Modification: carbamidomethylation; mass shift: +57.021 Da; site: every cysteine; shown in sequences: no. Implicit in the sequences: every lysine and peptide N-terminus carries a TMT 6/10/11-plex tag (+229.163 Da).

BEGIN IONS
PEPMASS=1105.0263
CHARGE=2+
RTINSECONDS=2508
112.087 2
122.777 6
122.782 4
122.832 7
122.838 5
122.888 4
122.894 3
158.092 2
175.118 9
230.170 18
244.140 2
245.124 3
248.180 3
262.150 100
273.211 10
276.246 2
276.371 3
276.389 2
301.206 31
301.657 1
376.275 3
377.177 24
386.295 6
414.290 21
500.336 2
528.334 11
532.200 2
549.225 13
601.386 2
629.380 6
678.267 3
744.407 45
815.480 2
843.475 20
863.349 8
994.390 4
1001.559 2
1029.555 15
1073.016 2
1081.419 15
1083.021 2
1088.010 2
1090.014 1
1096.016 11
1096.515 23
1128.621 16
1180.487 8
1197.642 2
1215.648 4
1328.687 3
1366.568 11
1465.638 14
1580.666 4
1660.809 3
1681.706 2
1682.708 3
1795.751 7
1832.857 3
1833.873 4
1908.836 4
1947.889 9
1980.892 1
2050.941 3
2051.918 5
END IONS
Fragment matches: 175.118: y1 | 262.150: y2 | 377.177: y3 | 549.225: y5 | 678.267: y6 | 863.349: y8 | 994.390: y9 | 1081.419: y10 | 1180.487: y11 | 1366.568: y12 | 1465.638: y13 | 1580.666: y14 | 1681.706: y15 | 1795.751: y16 | 1908.836: y17 | 301.206: b1 | 414.290: b2 | 528.334: b3 | 629.380: b4 | 744.407: b5 | 843.475: b6 | 1029.555: b7 | 1128.621: b8 | 1215.648: b9 | 1660.809: b13 | 1832.857: b15 | 1947.889: b16 | 158.092: y1-NH3 | 244.140: y2-H2O | 245.124: y2-NH3 | 532.200: y5-NH3 | 1197.642: b9-H2O | 1328.687: b10-H2O | 273.211: a1 | 386.295: a2 | 500.336: a3 | 601.386: a4 | 815.480: a6 | 1001.559: a7 | 1096.016: prec-H2O^2+ | 1096.515: prec-NH3^2+ | 112.087: Imm-R-NH3 | 230.170: intact tag | 1682.708: y15 M+1 | 1833.873: b15 M+1
ID: AINTDVWVSMGQEGDDSR [very strong]
Modifications: only the fixed ones; Backbone bonds with an ion: 15 of 17; Species: Oceanidesulfovibrio marinus; Precursor neutral mass: 2208.038 Da

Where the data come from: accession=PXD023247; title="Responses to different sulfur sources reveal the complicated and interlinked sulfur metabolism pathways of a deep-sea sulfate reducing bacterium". The sample material stems from Oceanidesulfovibrio marinus. Enzymatic digestion was performed using trypsin. Fragmentation by HCD; spectra measured on Q Exactive Plus.